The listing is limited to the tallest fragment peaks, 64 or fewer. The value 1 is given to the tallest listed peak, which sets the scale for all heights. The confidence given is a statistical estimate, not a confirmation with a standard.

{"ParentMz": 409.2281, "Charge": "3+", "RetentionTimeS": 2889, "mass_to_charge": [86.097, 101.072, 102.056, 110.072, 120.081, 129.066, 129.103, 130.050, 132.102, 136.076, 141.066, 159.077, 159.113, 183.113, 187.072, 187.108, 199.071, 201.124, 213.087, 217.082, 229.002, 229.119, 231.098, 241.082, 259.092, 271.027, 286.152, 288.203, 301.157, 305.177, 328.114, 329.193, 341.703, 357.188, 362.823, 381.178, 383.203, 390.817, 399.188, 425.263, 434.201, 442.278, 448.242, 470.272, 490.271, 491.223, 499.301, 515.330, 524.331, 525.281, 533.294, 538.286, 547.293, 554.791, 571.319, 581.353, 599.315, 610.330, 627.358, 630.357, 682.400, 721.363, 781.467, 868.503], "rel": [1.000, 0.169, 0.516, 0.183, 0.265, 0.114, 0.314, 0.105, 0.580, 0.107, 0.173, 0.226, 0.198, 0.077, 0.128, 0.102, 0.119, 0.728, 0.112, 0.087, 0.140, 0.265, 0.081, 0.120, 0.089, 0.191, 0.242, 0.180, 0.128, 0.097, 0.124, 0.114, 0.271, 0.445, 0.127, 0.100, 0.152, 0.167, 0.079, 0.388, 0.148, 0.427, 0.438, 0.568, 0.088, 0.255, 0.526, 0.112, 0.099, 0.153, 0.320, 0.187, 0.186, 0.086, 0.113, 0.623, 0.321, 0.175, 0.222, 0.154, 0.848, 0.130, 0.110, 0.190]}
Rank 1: REALEQGPRGL
Probability: 0.99
PTMs: none
Calculated mass: 1224.6575 Da
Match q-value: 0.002
Taxon: Homo sapiens
Precursor neutral mass: 1224.662 Da
Ions assigned: 86.097 [Imm-L/I], 101.072 [Imm-Q], 102.056 [Imm-E], 132.102 [y1], 286.152 [b2], 329.193 [a3], 357.188 [b3], 442.278 [y4], 470.272 [b4], 499.301 [y5], 571.319 [a5], 599.315 [b5], 610.330 [y6-NH3], 627.358 [y6]

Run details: The origin of the sample is Homo sapiens. Sample details: strain: HAP1; material: cultured cells; extract: HLA class I immunopeptides (W6/32 immunoprecipitation). The peptides were measured without protease digestion. Measured on Q Exactive HF (HCD).